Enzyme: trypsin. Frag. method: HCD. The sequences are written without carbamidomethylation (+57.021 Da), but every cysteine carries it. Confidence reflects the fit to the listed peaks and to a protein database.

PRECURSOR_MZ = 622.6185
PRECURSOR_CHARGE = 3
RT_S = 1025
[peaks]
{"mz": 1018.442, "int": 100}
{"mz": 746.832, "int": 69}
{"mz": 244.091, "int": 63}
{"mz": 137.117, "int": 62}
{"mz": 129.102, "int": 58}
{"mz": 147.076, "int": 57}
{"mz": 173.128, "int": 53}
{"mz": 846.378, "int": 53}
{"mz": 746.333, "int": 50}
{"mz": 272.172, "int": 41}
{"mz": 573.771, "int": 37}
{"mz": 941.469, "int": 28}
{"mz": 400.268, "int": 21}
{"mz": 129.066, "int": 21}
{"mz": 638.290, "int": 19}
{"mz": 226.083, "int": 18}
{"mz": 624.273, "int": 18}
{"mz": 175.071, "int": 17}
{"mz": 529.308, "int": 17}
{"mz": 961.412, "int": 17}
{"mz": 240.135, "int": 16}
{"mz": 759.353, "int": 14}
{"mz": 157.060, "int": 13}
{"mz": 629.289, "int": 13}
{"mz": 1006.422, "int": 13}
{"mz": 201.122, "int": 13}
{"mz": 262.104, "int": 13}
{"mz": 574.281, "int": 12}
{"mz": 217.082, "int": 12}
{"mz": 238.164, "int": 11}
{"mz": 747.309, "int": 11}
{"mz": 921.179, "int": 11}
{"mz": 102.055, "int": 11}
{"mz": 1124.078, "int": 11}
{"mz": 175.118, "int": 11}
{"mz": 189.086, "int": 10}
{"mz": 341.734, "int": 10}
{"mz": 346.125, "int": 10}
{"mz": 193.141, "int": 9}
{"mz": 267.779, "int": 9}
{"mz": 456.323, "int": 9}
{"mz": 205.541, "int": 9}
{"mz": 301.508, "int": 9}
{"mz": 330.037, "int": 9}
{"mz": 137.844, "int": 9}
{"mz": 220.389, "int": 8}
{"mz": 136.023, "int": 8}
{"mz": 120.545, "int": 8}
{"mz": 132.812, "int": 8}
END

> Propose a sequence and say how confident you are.
SSSISEEKGDSDDEKPR
Match probability: 0.99

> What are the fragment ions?
102.055 -> imm E; 147.076 -> a2+; 157.060 -> b2-H2O+; 173.128 -> int(SI-CO); 175.071 -> b2+; 175.118 -> y1+; 189.086 -> int(SE-CO); 201.122 -> int(SI); 217.082 -> int(SE); 244.091 -> b3-H2O+; 262.104 -> b3+; 272.172 -> y2+; 346.125 -> int(SEE); 400.268 -> y3+; 529.308 -> y4+; 573.771 -> y10++; 629.289 -> y11-H2O++; 638.290 -> y11++; 746.333 -> y13++; 746.832 -> y13++ isotope; 759.353 -> y6+; 846.378 -> b16++; 961.412 -> y8+; 1018.442 -> y9+